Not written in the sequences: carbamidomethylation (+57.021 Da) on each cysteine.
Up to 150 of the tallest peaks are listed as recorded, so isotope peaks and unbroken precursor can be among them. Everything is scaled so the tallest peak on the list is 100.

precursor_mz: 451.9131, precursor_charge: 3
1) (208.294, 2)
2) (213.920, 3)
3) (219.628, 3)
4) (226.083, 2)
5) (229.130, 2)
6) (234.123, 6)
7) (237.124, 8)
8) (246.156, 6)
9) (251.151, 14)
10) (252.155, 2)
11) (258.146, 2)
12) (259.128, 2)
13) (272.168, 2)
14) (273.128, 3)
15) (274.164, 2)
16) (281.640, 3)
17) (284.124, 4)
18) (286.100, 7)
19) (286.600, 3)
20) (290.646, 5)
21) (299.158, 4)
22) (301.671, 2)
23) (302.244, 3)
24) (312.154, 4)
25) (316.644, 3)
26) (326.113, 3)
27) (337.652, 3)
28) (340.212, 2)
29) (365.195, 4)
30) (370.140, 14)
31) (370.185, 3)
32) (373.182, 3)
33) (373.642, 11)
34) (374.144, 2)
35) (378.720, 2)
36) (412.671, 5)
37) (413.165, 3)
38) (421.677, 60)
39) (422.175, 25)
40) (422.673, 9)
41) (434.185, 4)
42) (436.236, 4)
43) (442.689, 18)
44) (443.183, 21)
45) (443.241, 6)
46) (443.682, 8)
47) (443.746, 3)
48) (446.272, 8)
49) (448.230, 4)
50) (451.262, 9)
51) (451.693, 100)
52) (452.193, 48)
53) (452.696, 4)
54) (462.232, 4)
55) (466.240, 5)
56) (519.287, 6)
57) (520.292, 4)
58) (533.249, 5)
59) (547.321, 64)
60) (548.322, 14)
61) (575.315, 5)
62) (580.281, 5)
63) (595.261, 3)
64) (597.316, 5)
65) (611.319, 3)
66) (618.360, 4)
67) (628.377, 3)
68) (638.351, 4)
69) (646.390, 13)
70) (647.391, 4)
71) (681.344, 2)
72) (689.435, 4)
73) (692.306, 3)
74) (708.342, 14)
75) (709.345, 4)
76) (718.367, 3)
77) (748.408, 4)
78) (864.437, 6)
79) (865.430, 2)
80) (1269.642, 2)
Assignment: IHGGTNQVTK[Lactyl]AR
Conf.: 0.90
Chemical formula: C56H96N20O19
Precursor mass error: +1.0 ppm
Share of listed intensity explained: 27%
Protein match: Transcriptional-regulating factor 1 (TRERF1, Q96PN7)
Observed mass: 1352.717 Da
Order not fixed by the main ion series: I1-H2, A11-R12
Assignments:
246.16 → y2
446.27 → y3
547.32 → y4
274.16 → y4++
646.39 → y5
251.15 → b2
365.20 → b4
466.24 → b5
580.28 → b6
290.65 → b6++
708.34 → b7
229.13 → y2-NH3
628.38 → y5-H2O
378.72 → y6-H2O++
436.24 → y7-NH3++
448.23 → b5-H2O
281.64 → b6-H2O++
252.16 → b2 iso1
548.32 → y4 iso1
647.39 → y5 iso1
709.35 → b7 iso1

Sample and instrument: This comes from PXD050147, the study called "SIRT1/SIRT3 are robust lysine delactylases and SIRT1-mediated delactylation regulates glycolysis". Species sampled: Homo sapiens. Conditions of this sample: strain: HepG2; material: cells; health: hepatoblastoma; genotype: SIRT1 knockout; extract: lysine lactylation peptide enrichment (pan anti-Kla). Enzyme: trypsin. Data were collected with HCD fragmentation on Q Exactive HF.